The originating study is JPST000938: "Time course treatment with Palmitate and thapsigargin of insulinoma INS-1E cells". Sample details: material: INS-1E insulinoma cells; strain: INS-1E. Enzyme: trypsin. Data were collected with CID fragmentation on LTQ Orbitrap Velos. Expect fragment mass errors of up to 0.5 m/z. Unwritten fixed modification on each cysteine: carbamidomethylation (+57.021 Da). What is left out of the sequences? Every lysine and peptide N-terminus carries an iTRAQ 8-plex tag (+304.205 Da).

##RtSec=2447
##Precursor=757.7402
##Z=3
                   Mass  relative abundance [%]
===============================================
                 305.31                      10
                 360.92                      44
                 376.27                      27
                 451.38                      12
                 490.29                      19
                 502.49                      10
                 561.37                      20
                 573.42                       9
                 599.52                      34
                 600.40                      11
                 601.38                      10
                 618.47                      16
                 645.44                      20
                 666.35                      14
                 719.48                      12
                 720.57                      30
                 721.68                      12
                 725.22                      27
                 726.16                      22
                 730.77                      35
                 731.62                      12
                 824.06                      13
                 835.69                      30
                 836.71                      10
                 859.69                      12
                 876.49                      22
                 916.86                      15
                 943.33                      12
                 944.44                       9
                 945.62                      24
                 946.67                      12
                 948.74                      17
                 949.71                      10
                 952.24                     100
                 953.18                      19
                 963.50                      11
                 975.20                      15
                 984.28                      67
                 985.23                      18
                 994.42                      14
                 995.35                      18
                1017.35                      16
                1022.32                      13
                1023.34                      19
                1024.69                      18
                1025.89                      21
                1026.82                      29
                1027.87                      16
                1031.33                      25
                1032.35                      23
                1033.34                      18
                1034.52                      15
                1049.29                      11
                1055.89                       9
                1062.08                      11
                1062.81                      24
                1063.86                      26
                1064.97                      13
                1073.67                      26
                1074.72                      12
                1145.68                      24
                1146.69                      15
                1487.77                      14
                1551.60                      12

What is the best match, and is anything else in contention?
ANAGEESVM(ox)NLDKLR [secure, 99%]

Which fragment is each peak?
{"720.57": "y3", "360.92": "y3++", "835.69": "y4", "1062.81": "y6", "376.27": "b1", "490.29": "b2", "561.37": "b3", "618.47": "b4", "876.49": "b6", "963.50": "b7", "1049.29": "b14++", "948.74": "y5 or y14++", "721.68": "y3 isotope", "836.71": "y4 isotope"}

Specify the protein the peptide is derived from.
Succinate dehydrogenase [ubiquinone] flavoprotein subunit, mitochondrial (Sdha, Q920L2, Rattus norvegicus), residues 478 to 492.

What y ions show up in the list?
y3, y4 and y6.

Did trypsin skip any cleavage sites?
1 skipped, after K13.